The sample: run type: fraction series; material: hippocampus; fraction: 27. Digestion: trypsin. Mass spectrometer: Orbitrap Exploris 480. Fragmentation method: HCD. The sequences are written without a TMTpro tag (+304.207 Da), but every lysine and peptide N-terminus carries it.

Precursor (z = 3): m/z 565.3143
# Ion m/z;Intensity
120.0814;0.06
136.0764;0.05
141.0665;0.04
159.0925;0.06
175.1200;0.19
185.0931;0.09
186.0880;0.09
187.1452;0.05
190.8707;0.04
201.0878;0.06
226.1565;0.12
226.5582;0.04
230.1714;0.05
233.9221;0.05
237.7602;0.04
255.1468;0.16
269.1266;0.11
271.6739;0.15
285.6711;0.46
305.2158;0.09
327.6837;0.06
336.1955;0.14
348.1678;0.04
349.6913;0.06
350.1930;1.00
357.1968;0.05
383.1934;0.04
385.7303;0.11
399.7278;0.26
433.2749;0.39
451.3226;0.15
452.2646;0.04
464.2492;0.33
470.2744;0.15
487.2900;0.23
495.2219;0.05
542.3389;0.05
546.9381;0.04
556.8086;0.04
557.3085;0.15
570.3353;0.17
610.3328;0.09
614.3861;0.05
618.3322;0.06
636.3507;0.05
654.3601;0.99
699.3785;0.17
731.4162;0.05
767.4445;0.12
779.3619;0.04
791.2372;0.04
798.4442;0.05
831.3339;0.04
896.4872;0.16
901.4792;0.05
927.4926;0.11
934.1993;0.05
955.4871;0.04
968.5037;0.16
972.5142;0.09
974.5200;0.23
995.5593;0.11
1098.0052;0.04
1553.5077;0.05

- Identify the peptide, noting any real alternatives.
  1. QHEVEIPSPTPR | 0.99

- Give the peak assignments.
  y1+ at 175.1200 | internal PS at 185.0931 | y2-NH3+ at 255.1468 | b2++ at 285.6711 | cleaved tag at 305.2158 | y6++ at 327.6837 | b3++ at 350.1930 | internal PSPT at 383.1934 | b4++ at 399.7278 | b1+ at 433.2749 | y4-H2O+ at 452.2646 | b5++ at 464.2492 | y4+ at 470.2744 | internal HEVE at 495.2219 | a2+ at 542.3389 | y5+ at 557.3085 | b2+ at 570.3353 | y6-H2O+ at 636.3507 | y6+ at 654.3601 | b3+ at 699.3785 | y7+ at 767.4445 | b4+ at 798.4442 | y8+ at 896.4872 | b5+ at 927.4926 | y9+ at 995.5593

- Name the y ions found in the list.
  y1, y4, y5, y6, y7, y8 and y9.